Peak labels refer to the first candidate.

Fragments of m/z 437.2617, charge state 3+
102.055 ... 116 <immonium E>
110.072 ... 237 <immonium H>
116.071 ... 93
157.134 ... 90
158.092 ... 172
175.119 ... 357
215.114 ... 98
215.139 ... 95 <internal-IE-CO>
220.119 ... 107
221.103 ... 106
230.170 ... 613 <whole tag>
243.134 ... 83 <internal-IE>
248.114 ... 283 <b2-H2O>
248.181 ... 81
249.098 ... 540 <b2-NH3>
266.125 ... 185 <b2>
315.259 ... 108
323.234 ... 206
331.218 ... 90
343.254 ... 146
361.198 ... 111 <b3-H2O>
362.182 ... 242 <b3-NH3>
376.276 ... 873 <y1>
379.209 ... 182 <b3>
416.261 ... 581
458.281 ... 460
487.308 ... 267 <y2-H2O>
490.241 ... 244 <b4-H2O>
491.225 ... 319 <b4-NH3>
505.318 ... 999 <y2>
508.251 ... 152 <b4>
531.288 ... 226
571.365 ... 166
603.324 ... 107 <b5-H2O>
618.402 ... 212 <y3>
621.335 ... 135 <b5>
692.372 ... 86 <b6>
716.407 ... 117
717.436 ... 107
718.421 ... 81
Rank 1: QHIELALEK(tmt)
Certainty: 99%
Modified residues: a TMT 6/10/11-plex tag on K9; Elemental formula: C56[13C]4H101N14[15N]O17; Calculated mass: 1308.7604 Da; Mass error: +2.2 ppm; Backbone bonds with an ion: 7 of 8; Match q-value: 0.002; Source protein: MICOS complex subunit Mic60 (Immt, Q8CAQ8); Location: 427-435; Taxon: Mus musculus; Order taken from the database: Q1-H2

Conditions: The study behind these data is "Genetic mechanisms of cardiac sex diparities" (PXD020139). Sample origin: Mus musculus. Experimental condition: material: heart; mixed conditions: sexes and strains or genotypes in one TMT set; fraction: 3. The enzyme used for digestion was trypsin. Instrument: Q Exactive HF, HCD.